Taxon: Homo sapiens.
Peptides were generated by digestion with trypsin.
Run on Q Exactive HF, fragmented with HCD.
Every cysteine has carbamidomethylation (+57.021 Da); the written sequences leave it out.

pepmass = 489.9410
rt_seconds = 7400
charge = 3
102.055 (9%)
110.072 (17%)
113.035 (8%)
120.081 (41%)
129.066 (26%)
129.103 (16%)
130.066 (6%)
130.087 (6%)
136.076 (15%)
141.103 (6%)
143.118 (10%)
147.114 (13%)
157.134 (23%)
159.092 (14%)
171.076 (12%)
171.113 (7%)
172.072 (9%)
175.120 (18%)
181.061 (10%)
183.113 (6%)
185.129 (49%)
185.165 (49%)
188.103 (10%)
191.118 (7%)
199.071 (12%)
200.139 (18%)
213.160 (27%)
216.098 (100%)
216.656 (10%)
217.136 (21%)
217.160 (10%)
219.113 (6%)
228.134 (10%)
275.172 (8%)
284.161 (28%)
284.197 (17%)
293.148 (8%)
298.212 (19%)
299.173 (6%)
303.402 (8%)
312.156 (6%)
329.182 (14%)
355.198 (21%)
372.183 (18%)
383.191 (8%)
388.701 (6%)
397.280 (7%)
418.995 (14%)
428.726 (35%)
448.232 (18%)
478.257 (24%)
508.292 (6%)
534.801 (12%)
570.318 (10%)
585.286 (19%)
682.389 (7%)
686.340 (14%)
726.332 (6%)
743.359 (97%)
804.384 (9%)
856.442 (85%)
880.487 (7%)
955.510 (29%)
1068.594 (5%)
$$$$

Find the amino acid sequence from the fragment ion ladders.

Neutral mass 1466.801 Da (precursor m/z 489.9410, 3+).

The y series is read from the C-terminus and starts from water plus a proton (19.018):
y1 175.120: +156.102 = R
y3 448.232: +273.112 = a mass that would fit C(+57.02) + L/I, or S + W
y4 585.286: +137.054 = H
y5 686.340: +101.054 = T
y6 743.359: +57.019 = G
y7 856.442: +113.083 = L/I
y8 955.510: +99.068 = V
y9 1068.594: +113.084 = L/I
MH+ minus the last y ion: 399.21 = a gap, not read here

b series, reading in from the N-terminus, initial value a proton (1.007):
b2 216.098: +215.091 = a mass that would fit N + T, or Q + S
b3 329.182: +113.084 = L/I

Between the cleavages of b 329.182 and y 1068.594, by the precursor mass: 71.04 = A

The steps fix [gap 215.091]LALVLGTH[gap 273.112]R, where a mass stands for residues that they leave open. L is written for L/I.

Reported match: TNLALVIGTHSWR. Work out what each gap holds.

215.091 Da is TN, whose residues add up to 215.091.
273.112 Da is SW, whose residues add up to 273.111.
Whole peptide: calculated 1466.799 Da, measured 1466.801.

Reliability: almost certain, 99%
Peak labels:
- 110.072: imm. H
- 143.118: int. IG-CO
- 157.134: int. LA-CO
- 159.092: imm. W
- 171.113: int. IG
- 175.120: y1
- 185.129: int. LA
- 185.165: int. LV-CO
- 188.103: a2
- 199.071: b2-NH3
- 200.139: int. NL-CO
- 213.160: int. LV
- 216.098: b2
- 228.134: int. NL
- 284.197: int. ALV
- 293.148: y4++
- 298.212: int. LAL
- 299.173: int. NLA
- 312.156: b3-NH3
- 329.182: b3
- 372.183: y6++
- 383.191: b4-NH3
- 397.280: int. LALV
- 428.726: y7++
- 448.232: y3
- 478.257: y8++
- 534.801: y9++
- 570.318: y10++
- 585.286: y4
- 686.340: y5
- 726.332: y6-NH3
- 743.359: y6
- 856.442: y7
- 955.510: y8
- 1068.594: y9